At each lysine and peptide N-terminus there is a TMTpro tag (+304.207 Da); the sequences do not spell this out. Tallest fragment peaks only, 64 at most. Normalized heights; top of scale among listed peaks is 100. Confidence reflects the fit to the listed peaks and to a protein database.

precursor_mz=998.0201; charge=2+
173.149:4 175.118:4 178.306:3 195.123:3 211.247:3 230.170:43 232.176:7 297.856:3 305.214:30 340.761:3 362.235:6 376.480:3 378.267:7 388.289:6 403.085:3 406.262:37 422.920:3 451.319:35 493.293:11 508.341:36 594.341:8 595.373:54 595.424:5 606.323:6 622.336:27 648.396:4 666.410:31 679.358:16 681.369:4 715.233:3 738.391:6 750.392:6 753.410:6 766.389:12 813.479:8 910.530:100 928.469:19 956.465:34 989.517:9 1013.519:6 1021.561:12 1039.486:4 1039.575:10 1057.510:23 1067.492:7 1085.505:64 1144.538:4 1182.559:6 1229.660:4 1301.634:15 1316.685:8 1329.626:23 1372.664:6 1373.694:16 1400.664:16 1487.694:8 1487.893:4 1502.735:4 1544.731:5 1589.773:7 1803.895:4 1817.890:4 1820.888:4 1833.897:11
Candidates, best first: {"TSEGSW[Trp->Kynurenin]EPFASGK": "90%"}
Molecular formula: C76[13C]14H137N17[15N]4O29
Calculated monoisotopic mass: 1994.0242 Da
Error: +0.7 ppm
Share of listed intensity explained: 80%
Cleavages seen: 12 of 12
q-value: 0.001
Protein: Transthyretin (Ttr, P07309)
Protein positions: 56-68
Organism: Mus musculus
Order not shown by the fragments: none
Peaks accounted for: 305.214 tag ion | 378.267 a1 | 406.262 b1 | 451.319 y1 | 493.293 b2 | 508.341 y2 | 594.341 a3 | 595.373 y3 | 606.323 y8-H2O^2 | 622.336 b3 | 648.396 y4-H2O | 666.410 y4 | 679.358 b4 | 738.391 a5 | 766.389 b5 | 813.479 y5 | 910.530 y6 | 928.469 a6 | 956.465 b6 | 1021.561 y7-H2O | 1039.575 y7 | 1057.510 a7 | 1067.492 b7-H2O | 1085.505 b7 | 1182.559 b8 | 1301.634 a9 | 1316.685 y9 | 1329.626 b9 | 1372.664 a10 | 1373.694 y10 | 1400.664 b10 | 1487.694 b11 | 1502.735 y11 | 1544.731 b12 | 1589.773 y12

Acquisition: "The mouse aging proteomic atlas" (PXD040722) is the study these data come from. The specimen is from Mus musculus. Tissue pulverised in liquid nitrogen; whole-tissue lysate in Laemmli buffer or low-soluble fraction after SDS/water washes; S-Trap trypsin digestion, TMT16plex labelling, high-pH RP fractionation; nano-LC C18 on Orbitrap Fusion Lumos, positive DDA. The sample: strain: C57BL/6J; genotype: wild type; mixed in run: ages 6, 15, 24 and 30 months. Protease for the digest: trypsin. Spectrometer: Orbitrap Fusion Lumos.